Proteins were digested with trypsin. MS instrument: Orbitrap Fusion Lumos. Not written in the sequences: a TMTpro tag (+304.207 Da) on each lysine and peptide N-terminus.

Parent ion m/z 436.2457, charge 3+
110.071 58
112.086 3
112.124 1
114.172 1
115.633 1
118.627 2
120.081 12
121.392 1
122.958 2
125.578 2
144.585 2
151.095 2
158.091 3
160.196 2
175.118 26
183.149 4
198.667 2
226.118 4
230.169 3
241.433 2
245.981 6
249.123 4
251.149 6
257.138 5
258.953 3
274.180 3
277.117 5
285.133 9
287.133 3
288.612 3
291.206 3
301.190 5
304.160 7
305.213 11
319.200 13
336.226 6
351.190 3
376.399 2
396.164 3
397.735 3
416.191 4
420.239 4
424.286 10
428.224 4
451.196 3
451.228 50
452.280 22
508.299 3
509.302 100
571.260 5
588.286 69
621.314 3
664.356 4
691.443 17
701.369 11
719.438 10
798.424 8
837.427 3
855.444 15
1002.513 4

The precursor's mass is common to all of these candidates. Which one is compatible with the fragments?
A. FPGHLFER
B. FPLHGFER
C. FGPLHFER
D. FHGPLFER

Answer: C (FGPLHFER). b and y ions matched: 9 for A, 7 for B, 13 for C and 7 for D.

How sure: high, 99%
Fragment ions:
mz,ion
110.07,imm(H)
112.09,imm(R-NH3)
120.08,imm(F)
158.09,y1-NH3
175.12,y1
226.12,y3 2+
249.12,internal-FE-CO
251.15,internal-LH
257.14,internal-HF-CO
277.12,internal-FE
285.13,internal-HF
287.13,y2-NH3
304.16,y2
305.21,whole tag
351.19,y5 2+
424.29,a1
428.22,y7 2+
451.23,y3
452.28,b1
509.30,b2
571.26,y4-NH3
588.29,y4
691.44,a4
701.37,y5
719.44,b4
798.42,y6
837.43,y7-H2O
855.44,y7